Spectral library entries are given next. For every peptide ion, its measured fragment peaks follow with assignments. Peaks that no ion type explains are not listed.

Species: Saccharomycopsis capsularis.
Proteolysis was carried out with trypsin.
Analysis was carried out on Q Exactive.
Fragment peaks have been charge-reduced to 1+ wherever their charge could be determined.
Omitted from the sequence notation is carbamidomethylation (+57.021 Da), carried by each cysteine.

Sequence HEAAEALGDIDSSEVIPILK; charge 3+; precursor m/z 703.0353
102.055 [50] "imm E"
110.071 [148] "imm H"
129.102 [104] "y1-H2O+"
130.086 [53] "y1-NH3+"
147.112 [133] "y1+"
173.055 [30] "int(GD)"
183.148 [148] "int(IP-CO)"
201.122 [132] "int(DI-CO)"
203.065 [41] "int(DS)"
211.143 [228] "int(IP)"
229.117 [145] "int(DI)"
239.111 [36] "a2+"
242.185 [40] "y2-H2O+"
249.097 [40] "b2-H2O+"
260.195 [269] "y2+"
267.107 [177] "b2+"
286.138 [136] "int(LGD)"
320.133 [80] "b3-H2O+"
324.226 [121] "int(IPI)"
338.144 [79] "b3+"
344.143 [30] "int(DID)"
373.279 [24] "y3+"
401.165 [81] "int(EAAE)"
409.180 [103] "b4+"
470.330 [999] "y4+"
520.211 [25] "b5-H2O+"
538.222 [244] "b5+"
581.259 [66] "a6+"
591.249 [50] "b6-H2O+"
609.258 [719] "b6+"
694.348 [37] "a7+"
722.340 [386] "b7+"
779.357 [76] "b8+"
876.373 [21] "b9-H2O+"
894.386 [634] "b9+"
898.548 [77] "y8+"
985.586 [80] "y9+"
1007.469 [91] "b10+"
1100.609 [148] "y10+"
1122.496 [61] "b11+"
Estimated confidence: 95%

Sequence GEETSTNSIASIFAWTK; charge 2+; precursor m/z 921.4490
102.055 [230] "imm E"
120.081 [308] "imm F"
129.102 [347] "y1-H2O+"
130.086 [108] "y1-NH3+"
147.112 [250] "y1+"
159.076 [465] "a2+"
159.091 [193] "imm W"
171.076 [196] "int(TS-H2O)"
173.128 [59] "int(SI-CO)"
187.071 [999] "b2+"
189.087 [47] "int(TS)"
201.123 [81] "int(SI)"
202.081 [71] "int(NS)"
203.101 [50] "int(ET-CO)"
213.086 [279] "int(ET-H2O)"
216.097 [76] "int(TN)"
230.149 [63] "y2-H2O+"
231.097 [160] "int(ET)"
241.082 [50] "int(EE-H2O)"
248.159 [468] "y2+"
259.092 [83] "int(EE)"
285.119 [56] "int(STN-H2O)"
303.130 [68] "int(STN)"
316.113 [273] "b3+"
348.192 [70] "int(SIF)"
399.148 [61] "b4-H2O+"
417.160 [111] "b4+"
419.227 [50] "int(ASIF)"
434.237 [496] "y3+"
486.181 [66] "b5-H2O+"
505.275 [395] "y4+"
652.346 [491] "y5+"
765.421 [131] "y6+"
852.456 [300] "y7+"
923.492 [744] "y8+"
1036.562 [130] "y9+"
1123.597 [251] "y10+"
1237.642 [119] "y11+"
Estimated confidence: 99%